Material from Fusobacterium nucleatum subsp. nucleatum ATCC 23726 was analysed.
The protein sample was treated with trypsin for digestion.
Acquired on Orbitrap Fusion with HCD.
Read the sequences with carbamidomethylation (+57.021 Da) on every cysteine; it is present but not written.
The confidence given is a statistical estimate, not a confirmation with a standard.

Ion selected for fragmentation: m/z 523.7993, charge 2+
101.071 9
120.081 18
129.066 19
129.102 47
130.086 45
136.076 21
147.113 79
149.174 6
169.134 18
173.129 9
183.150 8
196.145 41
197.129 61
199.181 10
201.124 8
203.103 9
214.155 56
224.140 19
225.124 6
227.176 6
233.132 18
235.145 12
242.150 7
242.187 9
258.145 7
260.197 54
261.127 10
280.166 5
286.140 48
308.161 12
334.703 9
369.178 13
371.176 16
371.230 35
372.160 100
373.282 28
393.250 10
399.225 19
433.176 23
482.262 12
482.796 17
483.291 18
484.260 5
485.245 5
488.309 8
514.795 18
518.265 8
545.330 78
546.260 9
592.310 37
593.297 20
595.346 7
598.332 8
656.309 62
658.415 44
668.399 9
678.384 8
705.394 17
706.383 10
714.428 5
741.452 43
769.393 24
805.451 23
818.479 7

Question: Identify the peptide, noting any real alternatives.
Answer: QIM(ox)IGDILK, probability 0.99

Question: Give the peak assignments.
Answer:
  147.113 y1
  260.197 y2
  373.282 y3
  488.309 y4
  545.330 y5
  658.415 y6
  805.451 y7
  242.150 b2
  129.102 y1-H2O
  130.086 y1-NH3
  242.187 y2-H2O
  741.452 y7-CH4SO
  224.140 b2-H2O
  225.124 b2-NH3
  371.176 b3-H2O
  372.160 b3-NH3
  484.260 b4-H2O
  485.245 b4-NH3
  656.309 b6-H2O
  769.393 b7-H2O
  101.071 a1
  214.155 a2
  514.795 precursor-H2O++
  199.181 int. IL-CO
  227.176 int. IL
  233.132 int. IM(ox)-CO
  261.127 int. IM(ox)
  286.140 int. IGD
  399.225 int. IGDI
  433.176 int. M(ox)IGD

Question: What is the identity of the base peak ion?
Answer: Ion b3-NH3 is the peak at m/z 372.160: the first 3 residues (QIM), charge 1+ after loss of ammonia.

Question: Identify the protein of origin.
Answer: Lysine--tRNA ligase (lysS, Q8RG52), residues 39 to 47.

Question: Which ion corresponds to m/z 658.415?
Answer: m/z 658.415, ion y6, the last 6 residues (IGDILK), charge 1+.

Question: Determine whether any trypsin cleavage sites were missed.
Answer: Count: 0.